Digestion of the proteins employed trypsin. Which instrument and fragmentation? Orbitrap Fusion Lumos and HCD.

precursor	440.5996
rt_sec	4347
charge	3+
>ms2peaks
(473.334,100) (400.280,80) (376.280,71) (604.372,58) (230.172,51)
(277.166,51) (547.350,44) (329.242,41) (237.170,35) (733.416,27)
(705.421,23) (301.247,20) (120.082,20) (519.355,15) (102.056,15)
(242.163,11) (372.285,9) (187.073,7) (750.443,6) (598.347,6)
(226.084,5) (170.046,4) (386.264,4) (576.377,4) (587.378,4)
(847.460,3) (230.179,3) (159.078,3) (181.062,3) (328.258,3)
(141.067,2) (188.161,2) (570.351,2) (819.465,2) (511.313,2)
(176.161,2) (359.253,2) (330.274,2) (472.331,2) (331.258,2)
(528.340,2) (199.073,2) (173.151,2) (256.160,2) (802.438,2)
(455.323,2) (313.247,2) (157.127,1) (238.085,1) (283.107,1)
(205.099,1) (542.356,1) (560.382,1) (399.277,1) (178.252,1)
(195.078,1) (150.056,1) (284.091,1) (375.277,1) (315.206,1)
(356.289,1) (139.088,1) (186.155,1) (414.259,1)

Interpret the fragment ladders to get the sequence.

The precursor ion at m/z 440.5996 carries charge 3+, so its neutral mass is 1318.777 Da.

y ions, from the C-terminus, starting at water plus a proton (19.018):
y1 376.280: +357.262 = K(+229.16)
y2 473.334: +97.054 = P
y3 587.378: +114.044 = N
Final y -> MH+: 732.41 = a stretch that the mass alone does not identify

Reading from the N-terminal end, the b series starts at a proton (1.007):
b1 329.242: +328.235 = V with the terminal +229.16
b2 400.280: +71.038 = A
b3 547.350: +147.070 = F
b4 604.372: +57.022 = G
b5 733.416: +129.044 = E
b6 847.460: +114.044 = N
Subtracting water and the last b ion from MH+: 454.31 = a gap that fits K(+229.16) + P (order open)

Answer: the peptide is (tmt)-VAFGENPK(tmt), with calculated mass 1318.765 Da.

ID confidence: 99%
Assignments: 102.056 imm E, 120.082 imm F, 159.078 int(GE-CO), 187.073 int(GE), 205.099 int(FG), 230.172 whole tag, 237.170 y2^2, 301.247 a1, 329.242 b1, 359.253 y1-NH3, 372.285 a2, 376.280 y1, 400.280 b2, 455.323 y2-H2O, 473.334 y2, 519.355 a3, 547.350 b3, 570.351 y3-NH3, 576.377 a4, 587.378 y3, 604.372 b4, 705.421 a5, 733.416 b5, 819.465 a6, 847.460 b6